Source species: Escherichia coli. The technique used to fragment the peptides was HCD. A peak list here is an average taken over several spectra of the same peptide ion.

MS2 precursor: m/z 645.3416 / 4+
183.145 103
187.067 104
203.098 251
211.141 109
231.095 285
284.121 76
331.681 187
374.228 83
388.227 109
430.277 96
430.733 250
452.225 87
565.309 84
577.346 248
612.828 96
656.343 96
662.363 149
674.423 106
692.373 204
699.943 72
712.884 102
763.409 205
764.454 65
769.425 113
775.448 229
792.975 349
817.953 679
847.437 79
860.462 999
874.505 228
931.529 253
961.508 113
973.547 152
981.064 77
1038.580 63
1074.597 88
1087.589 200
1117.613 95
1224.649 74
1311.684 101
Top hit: [Methylthio]-ELAERADLPLLSHNLPADFAALR
Reliability: secure, 99%
Monoisotopic mass: 2577.3373 Da; Share of listed intensity explained: 60%; Backbone bonds with an ion: 12 of 22
Fragment assignments:
- 430.277: y4
- 577.346: y5
- 692.373: y6
- 763.409: y7
- 860.462: y8
- 430.733: y8++
- 973.547: y9
- 1087.589: y10
- 1224.649: y11
- 612.828: y11++
- 1311.684: y12
- 656.343: y12++
- 712.884: y13++
- 769.425: y14++
- 817.953: y15++
- 183.145: int. LP-CO
- 187.067: int. AD
- 211.141: int. LP
- 284.121: int. PAD
- 452.225: int. LSHN
- 662.363: int. PLLSHN